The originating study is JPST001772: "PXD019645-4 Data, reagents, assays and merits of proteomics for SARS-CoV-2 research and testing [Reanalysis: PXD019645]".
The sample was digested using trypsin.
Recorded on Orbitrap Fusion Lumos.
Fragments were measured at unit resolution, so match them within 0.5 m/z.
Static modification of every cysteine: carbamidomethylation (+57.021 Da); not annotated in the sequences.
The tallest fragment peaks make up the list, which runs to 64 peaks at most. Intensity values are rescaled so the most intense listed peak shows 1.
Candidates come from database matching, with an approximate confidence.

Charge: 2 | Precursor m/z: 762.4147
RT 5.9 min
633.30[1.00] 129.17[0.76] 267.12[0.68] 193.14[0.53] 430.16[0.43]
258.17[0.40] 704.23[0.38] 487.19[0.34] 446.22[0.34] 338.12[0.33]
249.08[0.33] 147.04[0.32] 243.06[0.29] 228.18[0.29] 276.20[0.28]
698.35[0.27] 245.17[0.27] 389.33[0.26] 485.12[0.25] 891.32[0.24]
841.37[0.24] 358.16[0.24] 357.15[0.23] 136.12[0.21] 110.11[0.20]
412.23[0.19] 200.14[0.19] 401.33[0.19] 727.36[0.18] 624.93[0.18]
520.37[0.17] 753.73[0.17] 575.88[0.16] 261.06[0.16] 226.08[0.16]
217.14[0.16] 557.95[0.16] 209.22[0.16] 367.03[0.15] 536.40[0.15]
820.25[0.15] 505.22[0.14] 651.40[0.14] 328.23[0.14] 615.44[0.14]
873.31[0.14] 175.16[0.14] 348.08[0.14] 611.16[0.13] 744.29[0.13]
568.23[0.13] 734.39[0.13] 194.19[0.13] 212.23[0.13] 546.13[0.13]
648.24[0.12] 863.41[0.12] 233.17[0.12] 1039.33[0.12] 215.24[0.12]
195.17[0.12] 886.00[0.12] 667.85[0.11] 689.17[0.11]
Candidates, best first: {"KNIEPTHAPFIEK": "99%"}
PTMs: none | Monoisotopic mass: 1522.8144 Da | Precursor mass error: +0.3 ppm | Bonds covered: 10 of 12 | Measured neutral mass: 1522.815 Da | Residues the ladder does not order: I3-E4, P5-T6
Annotation:
ion	m/z
imm H	110.11
y1-H2O	129.17
y1	147.04
b2-NH3	226.08
b2	243.06
y2	276.20
a3	328.23
b3-H2O	338.12
y3	389.33
b8²⁺	446.22
b4	485.12
y9²⁺	520.37
y4	536.40
y5	633.30
y12²⁺	698.35
y6	704.23
b7	820.25
y7	841.37
b8-H2O	873.31
b8	891.32
y9	1039.33